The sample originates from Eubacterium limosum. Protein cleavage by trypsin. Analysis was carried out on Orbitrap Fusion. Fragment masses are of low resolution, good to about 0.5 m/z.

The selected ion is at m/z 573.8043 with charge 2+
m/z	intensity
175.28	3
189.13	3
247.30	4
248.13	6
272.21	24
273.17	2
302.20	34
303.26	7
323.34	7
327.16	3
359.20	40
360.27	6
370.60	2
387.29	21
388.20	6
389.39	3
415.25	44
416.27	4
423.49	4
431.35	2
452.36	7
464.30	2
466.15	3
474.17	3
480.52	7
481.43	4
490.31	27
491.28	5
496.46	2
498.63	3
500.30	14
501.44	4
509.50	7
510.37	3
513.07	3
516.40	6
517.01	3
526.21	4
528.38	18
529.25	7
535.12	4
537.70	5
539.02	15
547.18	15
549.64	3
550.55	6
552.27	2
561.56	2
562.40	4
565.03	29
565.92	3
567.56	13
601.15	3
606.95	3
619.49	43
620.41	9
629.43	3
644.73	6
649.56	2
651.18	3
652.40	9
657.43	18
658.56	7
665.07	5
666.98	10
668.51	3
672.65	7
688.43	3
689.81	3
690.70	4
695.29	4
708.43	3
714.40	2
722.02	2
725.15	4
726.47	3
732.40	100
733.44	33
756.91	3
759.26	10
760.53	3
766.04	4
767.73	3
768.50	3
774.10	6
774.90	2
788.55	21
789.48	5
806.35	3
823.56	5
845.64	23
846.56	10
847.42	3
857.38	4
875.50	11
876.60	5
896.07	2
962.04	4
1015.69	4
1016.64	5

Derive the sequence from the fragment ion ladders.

The neutral mass of the precursor (m/z 573.8043, 2+) is 1145.594 Da.

y series | from C-terminus | start H2O + H+ (19.018):
y1 175.28: +156.26 = R
y2 272.21: +96.93 = P
y3 359.20: +86.99 = S
y4 490.31: +131.11 = M
y5 619.49: +129.18 = E
y6 732.40: +112.91 = L/I
y7 845.64: +113.24 = L/I
y9 1015.69: +170.05 = maybe A + V, or G + L/I; order not shown
From the end of the y ladder to the whole peptide (MH+): 130.91 = M

Reading from the N-terminal end, the b series starts at a proton (1.007):
b2 189.13: +188.12 = maybe G + M, or S + T; order not shown
b3 302.20: +113.07 = L/I
b4 415.25: +113.05 = L/I
b5 528.38: +113.13 = L/I
b6 657.43: +129.05 = E
b7 788.55: +131.12 = M
b8 875.50: +86.95 = S
How far from the last b ion to MH+ minus water? 253.09 = maybe P + R; order not shown

Joining the ladders at b 189.13 and y 1015.69: 57.21 = G

The peptide in the match is MGLILEMSPR, at 1145.594 Da by calculation. Telling L from I takes more than these masses.

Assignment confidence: 0.99
Peak annotations: 175.28 is y1, 189.13 is b2, 272.21 is y2, 302.20 is b3, 359.20 is y3, 360.27 is y3 iso1, 387.29 is a4, 415.25 is b4, 416.27 is b4 iso1, 490.31 is y4, 491.28 is y4 iso1, 528.38 is b5, 529.25 is b5 iso1, 565.03 is precursor-H2O^2, 619.49 is y5, 620.41 is y5 iso1, 657.43 is b6, 658.56 is b6 iso1, 714.40 is y6-H2O, 732.40 is y6, 733.44 is y6 iso1, 788.55 is b7, 789.48 is b7 iso1, 845.64 is y7, 846.56 is y7 iso1, 875.50 is b8, 876.60 is b8 iso1, 1015.69 is y9